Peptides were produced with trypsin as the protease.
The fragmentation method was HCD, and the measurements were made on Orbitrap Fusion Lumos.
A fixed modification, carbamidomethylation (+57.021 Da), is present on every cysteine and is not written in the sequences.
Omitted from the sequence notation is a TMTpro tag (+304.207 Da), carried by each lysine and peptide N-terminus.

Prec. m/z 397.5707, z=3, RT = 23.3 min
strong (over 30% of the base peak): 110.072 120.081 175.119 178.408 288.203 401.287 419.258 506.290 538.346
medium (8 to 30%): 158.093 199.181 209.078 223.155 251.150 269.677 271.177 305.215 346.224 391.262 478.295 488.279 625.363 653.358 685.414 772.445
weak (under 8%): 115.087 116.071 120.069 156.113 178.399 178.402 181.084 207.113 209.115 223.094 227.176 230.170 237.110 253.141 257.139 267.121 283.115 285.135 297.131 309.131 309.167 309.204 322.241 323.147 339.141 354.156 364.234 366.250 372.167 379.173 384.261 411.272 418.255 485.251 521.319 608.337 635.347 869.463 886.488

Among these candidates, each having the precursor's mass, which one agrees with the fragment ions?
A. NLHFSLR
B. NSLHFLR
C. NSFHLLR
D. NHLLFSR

Which one? C, NSFHLLR.

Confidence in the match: firm
Matched peaks:
110.07  H immonium
120.08  F immonium
158.09  y1-NH3
175.12  y1
199.18  internal LL-CO
223.16  internal HL-CO
227.18  internal LL
251.15  internal HL
257.14  internal FH-CO
269.68  y4++
271.18  y2-NH3
285.14  internal FH
288.20  y2
305.22  cleaved tag
354.16  internal SFH-H2O
364.23  internal HLL
372.17  internal SFH
384.26  y3-NH3
391.26  a1
401.29  y3
419.26  b1
478.30  a2
485.25  internal SFHL
488.28  b2-H2O
506.29  b2
521.32  y4-NH3
538.35  y4
625.36  a3
635.35  b3-H2O
653.36  b3
685.41  y5
772.45  y6